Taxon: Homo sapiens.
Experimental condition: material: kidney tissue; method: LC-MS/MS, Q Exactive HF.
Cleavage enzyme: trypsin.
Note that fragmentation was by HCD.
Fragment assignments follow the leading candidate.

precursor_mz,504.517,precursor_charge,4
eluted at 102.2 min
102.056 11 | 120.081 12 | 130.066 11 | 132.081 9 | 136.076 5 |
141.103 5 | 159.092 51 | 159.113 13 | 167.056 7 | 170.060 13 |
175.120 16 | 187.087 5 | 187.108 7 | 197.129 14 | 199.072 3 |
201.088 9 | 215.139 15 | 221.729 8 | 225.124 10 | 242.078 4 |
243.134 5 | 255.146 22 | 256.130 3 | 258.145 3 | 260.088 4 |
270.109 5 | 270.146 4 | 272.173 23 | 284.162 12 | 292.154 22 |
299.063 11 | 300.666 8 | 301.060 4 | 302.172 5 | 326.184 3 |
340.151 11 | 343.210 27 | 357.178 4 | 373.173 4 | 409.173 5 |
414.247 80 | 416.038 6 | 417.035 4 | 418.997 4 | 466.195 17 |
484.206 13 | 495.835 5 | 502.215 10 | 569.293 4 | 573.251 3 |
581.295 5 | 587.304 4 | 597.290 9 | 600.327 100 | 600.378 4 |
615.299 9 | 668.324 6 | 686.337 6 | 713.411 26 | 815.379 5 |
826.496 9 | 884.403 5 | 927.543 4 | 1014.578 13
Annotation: 175.120 [y1]; 272.173 [y2]; 343.210 [y3]; 414.247 [y4]; 600.327 [y5]; 300.666 [y5^2+]; 713.411 [y6]; 826.496 [y7]; 927.543 [y8]; 1014.578 [y9]; 243.134 [b2]; 502.215 [b5]; 615.299 [b6]; 686.337 [b7]; 815.379 [b8]; 255.146 [y2-NH3]; 326.184 [y3-NH3]; 292.154 [y5-NH3^2+]; 225.124 [b2-H2O]; 340.151 [b3-H2O]; 484.206 [b5-H2O]; 597.290 [b6-H2O]; 668.324 [b7-H2O]; 884.403 [b9-H2O]; 102.056 [a1]; 215.139 [a2]; 587.304 [a6]; 159.113 [int(SV-CO)]; 187.108 [int(SV)]; 201.088 [int(AE)]; 242.078 [int(DSG-H2O)]; 258.145 [int(SGL)]; 260.088 [int(DSG)]; 284.162 [int(STL-H2O)]; 302.172 [int(STL)]; 373.173 [int(LDSG)]; 159.092 [imm W]
Peptide: ELDSGLAESVSTLIWAAPR
Probability: 99%
Explained intensity: 77% | Bonds covered: 14 of 18 | Species: Homo sapiens | Neutral mass: 2014.039 Da